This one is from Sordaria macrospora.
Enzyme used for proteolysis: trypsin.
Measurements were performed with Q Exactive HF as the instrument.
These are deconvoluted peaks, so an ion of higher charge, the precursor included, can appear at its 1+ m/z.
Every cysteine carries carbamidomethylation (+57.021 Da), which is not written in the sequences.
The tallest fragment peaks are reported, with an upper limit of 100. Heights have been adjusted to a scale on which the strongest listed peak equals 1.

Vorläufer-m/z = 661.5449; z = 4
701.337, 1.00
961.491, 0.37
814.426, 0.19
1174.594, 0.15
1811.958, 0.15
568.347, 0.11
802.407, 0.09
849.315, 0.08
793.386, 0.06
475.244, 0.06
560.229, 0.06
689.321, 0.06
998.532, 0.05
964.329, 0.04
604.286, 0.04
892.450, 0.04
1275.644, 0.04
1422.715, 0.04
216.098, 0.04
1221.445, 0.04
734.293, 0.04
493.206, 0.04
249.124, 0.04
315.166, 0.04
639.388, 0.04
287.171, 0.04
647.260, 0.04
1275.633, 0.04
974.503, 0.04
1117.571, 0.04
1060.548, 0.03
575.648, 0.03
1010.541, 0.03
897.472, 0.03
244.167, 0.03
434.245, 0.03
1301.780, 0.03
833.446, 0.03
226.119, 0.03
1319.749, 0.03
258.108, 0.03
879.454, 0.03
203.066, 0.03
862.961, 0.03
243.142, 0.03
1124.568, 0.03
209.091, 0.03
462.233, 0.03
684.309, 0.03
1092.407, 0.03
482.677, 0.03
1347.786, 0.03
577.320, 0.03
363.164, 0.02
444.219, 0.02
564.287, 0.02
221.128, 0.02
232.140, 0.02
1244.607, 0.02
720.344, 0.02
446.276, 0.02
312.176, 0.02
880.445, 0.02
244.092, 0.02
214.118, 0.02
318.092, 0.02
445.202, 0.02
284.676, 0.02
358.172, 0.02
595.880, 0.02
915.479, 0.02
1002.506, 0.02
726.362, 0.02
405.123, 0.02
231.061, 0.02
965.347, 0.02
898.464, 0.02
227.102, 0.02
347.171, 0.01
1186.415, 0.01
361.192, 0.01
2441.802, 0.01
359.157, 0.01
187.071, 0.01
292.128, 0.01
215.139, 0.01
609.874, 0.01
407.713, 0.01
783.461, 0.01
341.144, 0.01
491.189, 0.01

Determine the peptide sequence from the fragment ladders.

Precursor record: m/z 661.5449 | charge 4+ | neutral mass 2642.150 Da.

y-ion series, C-terminus onward, starting at 19.018 (water plus a proton):
y2 312.176: +293.158 = possibly H + R
y3 475.244: +163.068 = Y
y4 604.286: +129.042 = E
y5 701.337: +97.051 = P
y6 814.426: +113.089 = L/I
y7 961.491: +147.065 = F
y8 1060.548: +99.057 = V
y9 1117.571: +57.023 = G
y10 1174.594: +57.023 = G
y11 1275.644: +101.050 = T
y12 1422.715: +147.071 = F
MH+ - last y ion: 1220.44 = a gap of unknown composition

b fragments, read from the N-terminus, starting with one proton (1.007):
b2 243.142: +242.135 = possibly E + L/I, or K + N
b3 358.172: +115.030 = D
b4 445.202: +87.030 = S
b5 560.229: +115.027 = D
b6 647.260: +87.031 = S
b7 734.293: +87.033 = S
b8 849.315: +115.022 = D
b10 1092.407: +243.092 = possibly D + Q, or E + N, or G + W
b11 1221.445: +129.038 = E

From these steps alone: <gap 242.135>DSDSSD<gap 243.092>EFTGGVFLPEY<gap 293.158>. I and L are not distinguished.

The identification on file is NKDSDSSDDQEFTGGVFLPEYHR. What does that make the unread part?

The gap of 242.135 is NK, calculated 242.138.
The gap of 243.092 is DQ, calculated 243.086.
The gap of 293.158 is HR, calculated 293.160.
Whole peptide: calculated 2642.152 Da, measured 2642.150.

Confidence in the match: 0.99
What each peak is:
ion	m/z
int DS	203.066
int PE-H2O	209.091
int GGV	214.118
int TGG	216.098
int FT-CO	221.128
b2-NH3	226.119
int PE	227.102
int DD	231.061
b2	243.142
int DQ	244.092
int FT	249.124
int QE	258.108
y2	312.176
int TGGV	315.166
int DSD	318.092
b3-NH3	341.144
b3	358.172
int FTGG	363.164
int DSDS	405.123
y6++	407.713
b4	445.202
y3	475.244
b9++	482.677
b5	560.229
y4	604.286
b6	647.260
y5-NH3	684.309
y5	701.337
b7	734.293
y6	814.426
b8	849.315
y7	961.491
y8	1060.548
b10	1092.407
y9	1117.571
y10	1174.594
b11	1221.445
y11	1275.644
y12	1422.715